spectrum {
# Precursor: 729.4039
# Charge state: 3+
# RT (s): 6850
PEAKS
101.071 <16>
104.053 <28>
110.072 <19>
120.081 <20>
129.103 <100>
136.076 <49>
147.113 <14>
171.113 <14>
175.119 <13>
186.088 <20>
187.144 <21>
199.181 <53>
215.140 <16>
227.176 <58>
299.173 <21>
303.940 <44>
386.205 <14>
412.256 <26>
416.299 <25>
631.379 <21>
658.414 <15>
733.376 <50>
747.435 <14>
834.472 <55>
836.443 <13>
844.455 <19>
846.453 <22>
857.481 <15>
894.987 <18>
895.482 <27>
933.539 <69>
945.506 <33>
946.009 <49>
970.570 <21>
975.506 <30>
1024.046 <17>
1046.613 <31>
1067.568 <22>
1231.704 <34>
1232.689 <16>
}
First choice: FKLLEPELLQEISEIEQK 0.90
Formula: C100H164N22O32
Monoisotopic mass: 2185.1882 Da
Precursor error: +0.8 ppm
Matched intensity: 28%
Cleavages seen: 7 of 17
From protein: E3 ubiquitin-protein ligase DTX3L (Dtx3l, Q3UIR3)
Position in protein: 389-406
Residues the ladder does not order: F1-E5, P6-E7, L9-Q10, S13-Q17
Explained peaks: imm Q 101.071 | imm F 120.081 | y1-H2O 129.103 | y1 147.113 | y3-H2O 386.205 | b5 631.379 | y6 733.376 | y7 846.453 | b7 857.481 | b8 970.570 | y8 975.506
Probable co-eluting peptide: LIGQIVSSITASLR [z=2] - y1 175.119 | b2 227.176 | b4 412.256 | y7 747.435 | y8 834.472 | y9 933.539 | y12 1231.704

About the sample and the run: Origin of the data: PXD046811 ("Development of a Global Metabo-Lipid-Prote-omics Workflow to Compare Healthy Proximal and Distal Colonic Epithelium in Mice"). The sample derives from Mus musculus. Sample details: genotype: wild type; health: healthy. Peptides were generated by digestion with trypsin. MS2 spectra: HCD, acquired on Q Exactive HF-X.